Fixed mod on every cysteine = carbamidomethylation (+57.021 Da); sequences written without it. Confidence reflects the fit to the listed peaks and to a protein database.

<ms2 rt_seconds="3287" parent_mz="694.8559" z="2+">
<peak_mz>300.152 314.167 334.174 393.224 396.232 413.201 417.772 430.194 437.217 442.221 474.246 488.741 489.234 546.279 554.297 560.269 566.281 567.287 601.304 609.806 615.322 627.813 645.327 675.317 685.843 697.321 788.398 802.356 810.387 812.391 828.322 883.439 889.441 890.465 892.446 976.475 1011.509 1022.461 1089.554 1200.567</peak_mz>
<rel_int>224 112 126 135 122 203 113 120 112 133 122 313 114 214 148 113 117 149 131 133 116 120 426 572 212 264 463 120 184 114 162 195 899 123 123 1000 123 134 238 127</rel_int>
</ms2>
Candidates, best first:
1) VAELSTIEFSHR [confident]
PTMs: none
Calculated mass: 1387.7096 Da
Error: -8.9 ppm
Matched intensity: 58%
Neutral mass: 1387.697 Da
Residues the ladder does not order: F9-R12
Fragment matches:
m/z 300.152: b3
m/z 314.167: internal-AEL
m/z 488.741: y8++
m/z 546.279: y4
m/z 601.304: y10-NH3++
m/z 609.806: y10++
m/z 645.327: y11++
m/z 675.317: y5
m/z 685.843: precursor-H2O++
m/z 788.398: y6
m/z 889.441: y7
m/z 976.475: y8
m/z 1089.554: y9
m/z 1200.567: y10-H2O

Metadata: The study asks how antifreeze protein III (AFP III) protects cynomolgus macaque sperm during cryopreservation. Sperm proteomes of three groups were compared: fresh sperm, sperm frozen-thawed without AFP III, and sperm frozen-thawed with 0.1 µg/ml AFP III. Sample conditions: organism: Macaca fascicularis; material: sperm. The peptides come from proteins digested with trypsin. The data come from timsTOF Pro.